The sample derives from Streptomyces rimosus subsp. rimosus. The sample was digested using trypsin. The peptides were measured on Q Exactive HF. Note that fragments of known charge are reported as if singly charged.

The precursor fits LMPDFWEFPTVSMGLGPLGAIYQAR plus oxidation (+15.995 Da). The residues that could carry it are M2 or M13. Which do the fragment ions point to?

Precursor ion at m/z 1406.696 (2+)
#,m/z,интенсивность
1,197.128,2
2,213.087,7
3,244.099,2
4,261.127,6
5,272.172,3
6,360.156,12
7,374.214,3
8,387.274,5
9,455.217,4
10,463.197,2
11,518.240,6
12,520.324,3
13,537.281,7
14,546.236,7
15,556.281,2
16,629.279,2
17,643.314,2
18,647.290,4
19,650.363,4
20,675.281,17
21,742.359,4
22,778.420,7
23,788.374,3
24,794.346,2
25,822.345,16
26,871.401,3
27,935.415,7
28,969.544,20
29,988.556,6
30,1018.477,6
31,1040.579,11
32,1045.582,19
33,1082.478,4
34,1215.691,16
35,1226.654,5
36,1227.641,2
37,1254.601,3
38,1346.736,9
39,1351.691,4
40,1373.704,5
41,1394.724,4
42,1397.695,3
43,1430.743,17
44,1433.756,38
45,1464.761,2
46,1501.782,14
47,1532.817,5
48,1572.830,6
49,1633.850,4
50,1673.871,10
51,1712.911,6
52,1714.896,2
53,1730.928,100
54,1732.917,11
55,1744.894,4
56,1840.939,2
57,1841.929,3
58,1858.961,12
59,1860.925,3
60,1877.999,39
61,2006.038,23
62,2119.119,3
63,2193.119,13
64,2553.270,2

The site is M2, that is, LM[+15.9949]PDFWEFPTVSMGLGPLGAIYQAR. The observation of y(14) at 1433.756, y(17) at 1730.928 and y(18) at 1877.999 is consistent with M2 and inconsistent with M13.

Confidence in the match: very strong, 99%
Labelled peaks: 197.13 is b(2)-CH4SO; 213.09 is internal-PD; 261.13 is b(2); 360.16 is internal-PDF; 374.21 is y(3); 463.20 is internal-FWE; 537.28 is y(4); 546.24 is internal-PDFW; 556.28 is b(5)-CH4SO; 650.36 is y(5); 675.28 is internal-PDFWE; 742.36 is b(6)-CH4SO; 778.42 is y(7); 822.35 is internal-PDFWEF; 871.40 is b(7)-CH4SO; 935.42 is b(7); 988.56 is y(9); 1045.58 is y(10); 1082.48 is b(8); 1215.69 is y(12); 1346.74 is y(13); 1397.70 is precursor-H2O++; 1433.76 is y(14); 1532.82 is y(15); 1633.85 is y(16); 1712.91 is y(17)-H2O; 1730.93 is y(17); 1878.00 is y(18); 2193.12 is y(20)